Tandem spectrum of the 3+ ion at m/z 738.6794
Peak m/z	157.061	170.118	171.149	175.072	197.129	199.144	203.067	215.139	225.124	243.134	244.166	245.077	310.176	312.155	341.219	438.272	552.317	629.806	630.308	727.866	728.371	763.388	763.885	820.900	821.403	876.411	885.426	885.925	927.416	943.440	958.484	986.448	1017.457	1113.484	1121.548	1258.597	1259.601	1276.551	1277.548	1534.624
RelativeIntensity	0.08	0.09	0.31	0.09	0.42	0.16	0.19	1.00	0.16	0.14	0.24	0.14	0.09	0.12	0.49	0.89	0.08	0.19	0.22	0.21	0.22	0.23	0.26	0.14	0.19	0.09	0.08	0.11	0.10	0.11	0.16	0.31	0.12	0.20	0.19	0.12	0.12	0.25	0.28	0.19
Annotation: 175.072 is internal SD-CO; 197.129 is internal PV; 203.067 is internal SD; 215.139 is a2; 225.124 is b2-H2O; 243.134 is b2; 244.166 is y2; 245.077 is internal DE; 312.155 is b3-H2O; 341.219 is y3; 438.272 is y4; 552.317 is y5; 629.806 is y10^2; 630.308 is y10^2 13C; 727.866 is y12^2; 728.371 is y12^2 13C; 763.388 is y13^2; 763.885 is y13^2 13C; 820.900 is y14^2; 821.403 is y14^2 13C; 876.411 is y15-H2O^2; 885.426 is y15^2; 885.925 is y15^2 13C; 958.484 is y8; 986.448 is y17^2; 1121.548 is y9; 1258.597 is y10; 1259.601 is y10 13C
Ranking:
  EISDEDAPVHYC[Carbamidomethyl]FVNPPPK - 0.99
Molecular formula: C99H144N24O32S | Calculated mass: 2213.0099 Da | Matched intensity: 77% | Backbone bonds with an ion: 12 of 18 | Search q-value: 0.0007 | Precursor neutral mass: 2213.016 Da | Termini: one end was not made by the enzyme | Residues the ladder does not order: E1-I2, S3-D4, P8-V9, C12-V14, P18-K19

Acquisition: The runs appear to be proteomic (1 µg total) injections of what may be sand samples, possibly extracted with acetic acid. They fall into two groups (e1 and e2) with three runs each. Protein cleavage by trypsin. Ion dissociation was performed by HCD.